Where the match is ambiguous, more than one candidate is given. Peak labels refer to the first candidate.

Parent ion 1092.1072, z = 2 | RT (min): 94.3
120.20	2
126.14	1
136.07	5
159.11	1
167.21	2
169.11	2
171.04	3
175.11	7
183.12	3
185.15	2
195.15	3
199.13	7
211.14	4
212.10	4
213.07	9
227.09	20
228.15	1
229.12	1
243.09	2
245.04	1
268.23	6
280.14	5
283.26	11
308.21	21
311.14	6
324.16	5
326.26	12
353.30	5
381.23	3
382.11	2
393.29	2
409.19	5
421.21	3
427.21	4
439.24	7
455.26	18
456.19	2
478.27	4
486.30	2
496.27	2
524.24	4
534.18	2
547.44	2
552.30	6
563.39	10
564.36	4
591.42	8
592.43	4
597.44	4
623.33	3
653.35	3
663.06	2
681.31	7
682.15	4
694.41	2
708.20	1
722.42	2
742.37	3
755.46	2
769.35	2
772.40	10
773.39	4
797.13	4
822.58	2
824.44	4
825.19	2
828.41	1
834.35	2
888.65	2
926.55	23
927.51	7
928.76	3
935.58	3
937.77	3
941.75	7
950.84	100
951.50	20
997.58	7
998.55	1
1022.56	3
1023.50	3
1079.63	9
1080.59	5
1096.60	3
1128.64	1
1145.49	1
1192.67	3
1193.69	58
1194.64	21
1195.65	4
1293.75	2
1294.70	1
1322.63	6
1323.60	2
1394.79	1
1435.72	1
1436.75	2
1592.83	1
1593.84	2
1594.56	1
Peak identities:
175.11,y1 +R
547.44,y5
772.40,y7 +PQ
935.58,y8 +Y
1022.56,y9 +S
1079.63,y10 +G
1192.67,y11 +I
797.13,y15^2
950.84,y18^2 +PPL
171.04,b2 +LG
381.23,b4 +LP
478.27,b5 +P
591.42,b6 +L
353.30,a4
563.39,a6
136.07,imm. Y
592.43,b6 M+1
773.39,y7 M+1
1080.59,y10 M+1
First choice: LGLPPLPTTTIGSYPQTSAIR
Posterior probability: 0.99
Precursor mass error: +0.0 ppm
Matched intensity: 31%
Bonds covered: 12 of 20
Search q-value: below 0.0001
From protein: 5-methyltetrahydropteroyltriglutamate--homocysteine methyltransferase (metE, A0R6Q9)
Location: 438-458
Organism: Mycolicibacterium smegmatis
Observed mass: 2182.200 Da

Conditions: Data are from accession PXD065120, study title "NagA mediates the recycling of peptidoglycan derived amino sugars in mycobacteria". The analysed material came from Mycolicibacterium smegmatis. Sample conditions: material: whole cells; medium: Middlebrook 7H9; time: mid-exponential phase (OD600 0.8); genotype: wild type. Protein digestion was performed with trypsin. MS instrument: Orbitrap Fusion. Fragment masses are of low resolution, good to about 0.5 m/z.